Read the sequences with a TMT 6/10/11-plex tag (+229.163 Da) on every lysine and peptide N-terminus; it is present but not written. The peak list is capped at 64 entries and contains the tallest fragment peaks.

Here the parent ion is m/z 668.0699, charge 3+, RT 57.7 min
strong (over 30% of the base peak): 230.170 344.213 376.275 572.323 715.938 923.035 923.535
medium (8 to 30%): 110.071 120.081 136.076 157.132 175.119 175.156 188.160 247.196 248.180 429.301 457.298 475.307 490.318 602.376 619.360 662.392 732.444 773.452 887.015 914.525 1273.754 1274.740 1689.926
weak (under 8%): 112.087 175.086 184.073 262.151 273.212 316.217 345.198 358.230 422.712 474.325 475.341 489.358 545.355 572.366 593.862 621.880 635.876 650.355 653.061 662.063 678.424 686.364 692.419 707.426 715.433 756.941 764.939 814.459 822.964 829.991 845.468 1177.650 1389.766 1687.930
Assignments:
230.17 tag ion
715.94 y8++
572.32 b3
376.28 y1
344.21 b1
773.45 y9++
662.39 precursor-NH3+++
619.36 y3
457.30 b2
490.32 y2
602.38 y6++
732.44 y4
429.30 a2
692.42 b8++
764.94 y9-NH3++
635.88 b7++
829.99 y10++
707.43 y8-NH3++
545.36 y5++
316.22 a1
662.06 precursor-H2O+++
756.94 b9++
593.86 y6-NH3++
686.36 b4
Candidates, best first: {"NIN[Deamidated]NINKIENK": "99%"}
Modified residues: deamidation on N3 | Elemental formula: C79[13C]12H155N20[15N]3O26 | Theoretical neutral mass: 2001.1827 Da | Error: +2.6 ppm | Bond coverage: 10 of 10 | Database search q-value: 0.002 | Species: Plasmodium falciparum | Observed mass: 2001.188 Da

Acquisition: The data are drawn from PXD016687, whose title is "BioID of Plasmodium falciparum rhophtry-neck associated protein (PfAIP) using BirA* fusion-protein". Sample: Plasmodium falciparum. Digestion was done with trypsin.